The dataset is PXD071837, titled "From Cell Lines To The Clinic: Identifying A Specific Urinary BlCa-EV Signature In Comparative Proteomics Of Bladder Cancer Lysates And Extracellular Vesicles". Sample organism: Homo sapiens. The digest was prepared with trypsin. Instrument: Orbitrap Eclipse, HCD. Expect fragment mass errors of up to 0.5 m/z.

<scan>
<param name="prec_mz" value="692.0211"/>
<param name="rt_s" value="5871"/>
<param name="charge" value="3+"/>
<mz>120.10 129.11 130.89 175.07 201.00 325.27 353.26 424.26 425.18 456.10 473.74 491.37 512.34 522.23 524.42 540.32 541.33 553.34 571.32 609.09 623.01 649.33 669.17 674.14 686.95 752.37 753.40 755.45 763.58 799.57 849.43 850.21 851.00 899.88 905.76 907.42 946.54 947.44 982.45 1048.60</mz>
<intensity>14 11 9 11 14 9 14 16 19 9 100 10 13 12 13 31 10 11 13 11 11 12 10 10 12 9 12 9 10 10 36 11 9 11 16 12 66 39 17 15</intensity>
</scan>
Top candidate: EQLAELASGQTPPESFLTR [secure, 99%]
Modifications: none | Theoretical neutral mass: 2073.0378 Da | Error: +1.7 ppm | Intensity explained: 57% | Backbone bonds with an ion: 7 of 18 | Protein: Kinesin-like protein KIF15 (KIF15, Q9NS87) | Position in protein: 389-407 | Residues the ladder does not order: E1-E5, L6-A7, S8-Q10, E14-T18
Fragment ions: y1 (175.07), y6 (752.37), y7 (849.43), y8 (946.54), y8++ (473.74), y9++ (524.42), b5 (571.32), b7 (755.45), y13-H2O++ (686.95), b3-H2O (353.26), b4-H2O (424.26), b5-H2O (553.34), b4-NH3 or y7++ (425.18), b17++ or y17-H2O++ (899.88), imm F (120.10), y8 iso1 (947.44)